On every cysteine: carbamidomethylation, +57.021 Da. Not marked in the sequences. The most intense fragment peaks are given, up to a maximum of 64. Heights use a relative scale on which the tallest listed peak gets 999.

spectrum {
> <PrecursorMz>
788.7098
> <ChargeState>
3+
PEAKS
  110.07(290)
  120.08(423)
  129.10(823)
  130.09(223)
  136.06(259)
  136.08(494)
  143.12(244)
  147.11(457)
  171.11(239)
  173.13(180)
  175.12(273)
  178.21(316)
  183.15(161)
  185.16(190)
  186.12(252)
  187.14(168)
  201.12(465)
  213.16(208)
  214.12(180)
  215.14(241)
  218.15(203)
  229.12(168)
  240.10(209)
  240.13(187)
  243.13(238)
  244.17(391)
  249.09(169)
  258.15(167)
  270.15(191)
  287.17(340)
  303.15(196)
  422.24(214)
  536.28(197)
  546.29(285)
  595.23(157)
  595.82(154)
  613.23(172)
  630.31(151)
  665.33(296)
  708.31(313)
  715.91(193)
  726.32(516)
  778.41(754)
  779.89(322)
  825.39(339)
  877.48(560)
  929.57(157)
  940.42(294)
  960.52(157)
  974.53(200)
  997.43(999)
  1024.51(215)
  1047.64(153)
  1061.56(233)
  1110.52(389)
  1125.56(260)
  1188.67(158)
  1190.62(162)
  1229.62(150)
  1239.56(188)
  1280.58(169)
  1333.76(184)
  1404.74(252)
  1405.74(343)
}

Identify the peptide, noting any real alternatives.
  (ac)-GN(deam)SHSSIVDGLETM(ox)VLENGFAK [0.99]

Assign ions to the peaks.
110.07 [imm H], 120.08 [imm F], 129.10 [y1-H2O], 130.09 [y1-NH3], 143.12 [int GL-CO], 147.11 [y1], 171.11 [int GL], 185.16 [int IV-CO], 201.12 [y2-NH3], 213.16 [int IV], 215.14 [int LE-CO], 218.15 [y2], 243.13 [int LE], 249.09 [int TM(ox)], 422.24 [y4], 536.28 [y5], 595.23 [b6-H2O], 613.23 [b6], 665.33 [y6], 708.31 [b7-H2O], 726.32 [b7], 778.41 [y7], 825.39 [b8], 877.48 [y8], 940.42 [b9], 960.52 [y9-CH4SO], 997.43 [b10], 1024.51 [y9], 1061.56 [y10-CH4SO], 1110.52 [b11], 1125.56 [y10], 1190.62 [y11-CH4SO], 1239.56 [b12]

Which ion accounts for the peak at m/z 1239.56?
At m/z 1239.56 the ion is b12, which denotes the first 12 residues (GNSHSSIVDGLE), charge 1+.

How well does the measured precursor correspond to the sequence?
Referenced to the computed m/z of 788.7056, the error is +5.3 ppm.

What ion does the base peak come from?
Ion: b10. m/z: 997.43. Corresponds to the first 10 residues (GNSHSSIVDG), charge 1+.

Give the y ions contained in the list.
y1, y2, y4, y5, y6, y7, y8, y9 and y10.